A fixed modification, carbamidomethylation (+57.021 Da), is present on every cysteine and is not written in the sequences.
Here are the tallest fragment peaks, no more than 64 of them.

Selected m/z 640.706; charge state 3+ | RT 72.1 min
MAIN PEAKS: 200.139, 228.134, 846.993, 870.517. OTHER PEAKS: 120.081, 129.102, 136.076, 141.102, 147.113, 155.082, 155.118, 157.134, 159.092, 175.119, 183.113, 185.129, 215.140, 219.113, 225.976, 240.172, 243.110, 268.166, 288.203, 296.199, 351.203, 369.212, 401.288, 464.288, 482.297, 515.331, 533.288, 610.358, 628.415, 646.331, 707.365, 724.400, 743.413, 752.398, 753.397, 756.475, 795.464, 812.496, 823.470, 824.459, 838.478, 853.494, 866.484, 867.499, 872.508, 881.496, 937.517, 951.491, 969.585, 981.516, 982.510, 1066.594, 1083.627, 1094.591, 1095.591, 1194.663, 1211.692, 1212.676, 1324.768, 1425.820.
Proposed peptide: NIPGITLQNVNQLNLLR
Probability correct: 99%
Matched intensity: 66%
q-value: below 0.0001
Stretches of unproven order: N1-I2, P3-I5
Peaks accounted for:
200.139: a2
870.517: y7
846.993: y15++
228.134: b2
515.331: y4
1083.627: y9
628.415: y5
1211.692: y10
756.475: y6
838.478: y15-NH3++
610.358: internal-PGITLQ
175.119: y1
155.082: internal-PG
969.585: y8
482.297: internal-PGITL
268.166: internal-IPG
369.212: internal-PGIT
1324.768: y11
1425.820: y12
1066.594: y9-NH3
288.203: y2
853.494: y7-NH3
401.288: y3
243.110: internal-QN
1194.663: y10-NH3
215.140: internal-IT

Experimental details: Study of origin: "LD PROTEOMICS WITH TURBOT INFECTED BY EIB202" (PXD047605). Organism(s): Scophthalmus maximus. Sample conditions: material: liver lipid droplets; time: 48 hours post-injection; treatment: PBS injection (control). Digestion was done with trypsin. MS instrument: Q Exactive HF | fragmentation: HCD.